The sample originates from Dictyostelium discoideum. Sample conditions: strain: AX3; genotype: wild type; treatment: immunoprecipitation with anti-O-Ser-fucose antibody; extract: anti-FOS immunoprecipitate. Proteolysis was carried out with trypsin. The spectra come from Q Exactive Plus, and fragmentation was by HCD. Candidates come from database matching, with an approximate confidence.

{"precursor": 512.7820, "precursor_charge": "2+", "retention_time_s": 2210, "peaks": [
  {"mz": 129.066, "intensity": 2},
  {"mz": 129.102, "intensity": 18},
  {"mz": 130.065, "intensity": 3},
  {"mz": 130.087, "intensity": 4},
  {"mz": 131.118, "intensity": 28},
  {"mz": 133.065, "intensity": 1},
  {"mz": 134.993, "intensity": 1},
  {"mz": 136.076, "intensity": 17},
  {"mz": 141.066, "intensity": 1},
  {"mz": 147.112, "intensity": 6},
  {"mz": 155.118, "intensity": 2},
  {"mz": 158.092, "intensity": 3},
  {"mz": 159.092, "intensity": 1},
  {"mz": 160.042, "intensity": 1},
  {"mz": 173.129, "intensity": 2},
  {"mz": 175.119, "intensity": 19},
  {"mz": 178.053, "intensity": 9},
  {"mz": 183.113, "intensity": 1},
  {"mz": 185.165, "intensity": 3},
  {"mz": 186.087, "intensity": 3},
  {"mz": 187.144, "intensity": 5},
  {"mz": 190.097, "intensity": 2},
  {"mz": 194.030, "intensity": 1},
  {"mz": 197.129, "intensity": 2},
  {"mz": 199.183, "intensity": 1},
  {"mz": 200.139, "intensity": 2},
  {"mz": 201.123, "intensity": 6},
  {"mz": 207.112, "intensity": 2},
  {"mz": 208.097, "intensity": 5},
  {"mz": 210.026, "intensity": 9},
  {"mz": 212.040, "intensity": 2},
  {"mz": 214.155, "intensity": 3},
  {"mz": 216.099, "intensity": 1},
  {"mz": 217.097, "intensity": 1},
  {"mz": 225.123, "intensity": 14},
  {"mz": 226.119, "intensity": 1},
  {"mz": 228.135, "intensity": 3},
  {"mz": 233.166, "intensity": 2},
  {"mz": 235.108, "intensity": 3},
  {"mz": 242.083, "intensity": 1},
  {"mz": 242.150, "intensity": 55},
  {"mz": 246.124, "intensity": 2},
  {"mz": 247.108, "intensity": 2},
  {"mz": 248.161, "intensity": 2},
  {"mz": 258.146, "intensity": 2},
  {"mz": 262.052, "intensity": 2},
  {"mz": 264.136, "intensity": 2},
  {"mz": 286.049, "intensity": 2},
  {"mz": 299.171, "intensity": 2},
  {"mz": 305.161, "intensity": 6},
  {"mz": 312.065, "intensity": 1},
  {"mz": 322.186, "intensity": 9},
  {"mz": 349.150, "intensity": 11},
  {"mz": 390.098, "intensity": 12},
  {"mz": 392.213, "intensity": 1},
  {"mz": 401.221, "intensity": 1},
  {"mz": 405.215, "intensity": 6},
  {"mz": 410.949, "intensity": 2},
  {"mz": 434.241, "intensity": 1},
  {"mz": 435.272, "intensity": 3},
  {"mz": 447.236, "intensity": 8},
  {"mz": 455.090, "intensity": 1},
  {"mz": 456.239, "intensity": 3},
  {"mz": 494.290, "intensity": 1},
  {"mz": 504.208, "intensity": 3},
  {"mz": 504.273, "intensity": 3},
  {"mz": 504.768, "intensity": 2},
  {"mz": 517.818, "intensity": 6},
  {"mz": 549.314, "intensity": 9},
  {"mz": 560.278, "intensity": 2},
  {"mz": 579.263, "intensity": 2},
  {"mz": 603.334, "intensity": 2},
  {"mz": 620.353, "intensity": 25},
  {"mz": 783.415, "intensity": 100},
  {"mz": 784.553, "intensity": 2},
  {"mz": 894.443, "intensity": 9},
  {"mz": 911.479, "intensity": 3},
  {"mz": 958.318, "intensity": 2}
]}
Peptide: LQYANLFR (about even, 50%); alternatively LQYANIFR (about even, 50%)
Measured neutral mass: 1023.549 Da
Fragment ions under the best match: y(6) = 783.415; b(2) = 242.150; y(5) = 620.353; y(1) = 175.119; imm Y = 136.076; b(2)-NH3 = 225.123; int(YAN) = 349.150; y(4) = 549.314; y(7)-NH3 = 894.443; y(2) = 322.186; b(3) = 405.215; y(2)-NH3 = 305.161; int(AN) = 186.087; y(1)-NH3 = 158.092; int(NL) = 228.135; y(3) = 435.272; y(7) = 911.479; y(7) 2+ = 456.239; int(YA) = 235.108; p-NH3 2+ = 504.273; a(2) = 214.155; int(NL-CO) = 200.139; y(5)-NH3 = 603.334; int(YA-CO) = 207.112; int(ANL) = 299.171; y(6) 2+ = 392.213